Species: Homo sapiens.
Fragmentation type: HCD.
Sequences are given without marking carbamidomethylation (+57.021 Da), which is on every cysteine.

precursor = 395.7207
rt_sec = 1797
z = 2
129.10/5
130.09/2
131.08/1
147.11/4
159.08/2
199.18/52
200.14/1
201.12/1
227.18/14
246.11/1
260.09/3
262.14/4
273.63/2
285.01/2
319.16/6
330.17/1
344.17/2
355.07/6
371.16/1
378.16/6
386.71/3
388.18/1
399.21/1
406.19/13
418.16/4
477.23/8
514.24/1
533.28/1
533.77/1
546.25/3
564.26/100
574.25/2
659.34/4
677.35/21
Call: LLSASGDK (confidence 0.99)
Formula: C33H59N9O13 | Error: +4.6 ppm | Cleavages seen: 7 of 7 | Protein: WD repeat-containing protein 1 (WDR1, O75083) | Position in protein: 249-256 | Observed mass: 789.427 Da | Order not fixed by the main ion series: none
Assignments: y6 (564.26); a2 (199.18); y7 (677.35); b2 (227.18); y4 (406.19); y5 (477.23); y3 (319.16); y1-H2O (129.10); y7-H2O (659.34); y2 (262.14); y1 (147.11); y6-H2O (546.25); internal SGD (260.09); p-H2O++ (386.71); internal SA (159.08); y1-NH3 (130.09); y6-H2O++ (273.63); internal SA-CO (131.08); y7-H2O++ (330.17); y4-H2O (388.18); internal LS (201.12); internal SAS (246.11)